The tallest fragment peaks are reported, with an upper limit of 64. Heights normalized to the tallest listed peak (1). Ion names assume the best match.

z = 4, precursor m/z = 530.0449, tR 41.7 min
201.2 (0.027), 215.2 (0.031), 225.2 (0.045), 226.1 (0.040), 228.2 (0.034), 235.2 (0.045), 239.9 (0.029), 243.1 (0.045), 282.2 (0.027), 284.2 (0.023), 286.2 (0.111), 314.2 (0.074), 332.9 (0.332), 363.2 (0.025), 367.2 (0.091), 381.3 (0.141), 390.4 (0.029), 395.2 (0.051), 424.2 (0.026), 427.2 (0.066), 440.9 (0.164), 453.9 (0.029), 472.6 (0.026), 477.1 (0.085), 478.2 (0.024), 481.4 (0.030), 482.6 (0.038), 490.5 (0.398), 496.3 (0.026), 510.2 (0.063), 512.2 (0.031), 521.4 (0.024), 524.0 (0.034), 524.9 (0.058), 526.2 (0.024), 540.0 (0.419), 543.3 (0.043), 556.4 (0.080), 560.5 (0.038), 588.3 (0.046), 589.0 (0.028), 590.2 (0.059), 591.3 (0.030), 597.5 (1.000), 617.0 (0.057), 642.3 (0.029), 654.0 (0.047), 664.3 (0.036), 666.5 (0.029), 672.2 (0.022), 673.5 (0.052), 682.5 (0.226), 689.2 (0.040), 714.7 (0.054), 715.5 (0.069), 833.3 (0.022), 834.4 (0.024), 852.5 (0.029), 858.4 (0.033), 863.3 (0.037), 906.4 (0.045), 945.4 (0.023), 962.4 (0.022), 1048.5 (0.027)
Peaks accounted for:
| m/z | ion |
|---|---|
| 284.2 | y2 |
| 381.3 | y3 |
| 496.3 | y4 |
| 906.4 | y9 |
| 560.5 | y11 2+ |
| 617.0 | y12 2+ |
| 666.5 | y13 2+ |
| 477.1 | y14 3+ |
| 243.1 | b2 |
| 314.2 | b3 |
| 427.2 | b4 |
| 590.2 | b5 |
| 689.2 | b6 |
| 597.5 | b11-H2O 2+ |
| 215.2 | a2 |
| 286.2 | a3 |
| 591.3 | b5 13C |
Candidate sequences:
- NQALYVPVLNVGPAGKDPHK (99%)
Modified residues: none
Formula: C96H153N27O27
Precursor error: +3.6 ppm
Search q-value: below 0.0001
From protein: Uncharacterized protein YqjN (yqjN, P54551)
Residues: 489-508
Precursor neutral mass: 2116.150 Da

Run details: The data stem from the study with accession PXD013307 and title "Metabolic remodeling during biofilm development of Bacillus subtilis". Origin (species): Bacillus subtilis subsp. subtilis NCIB 3610 = ATCC 6051 = DSM 10. Enzymatic digestion was performed using trypsin. The technique used to fragment the peptides was HCD. Fragments were measured at unit resolution, so match them within 0.5 m/z.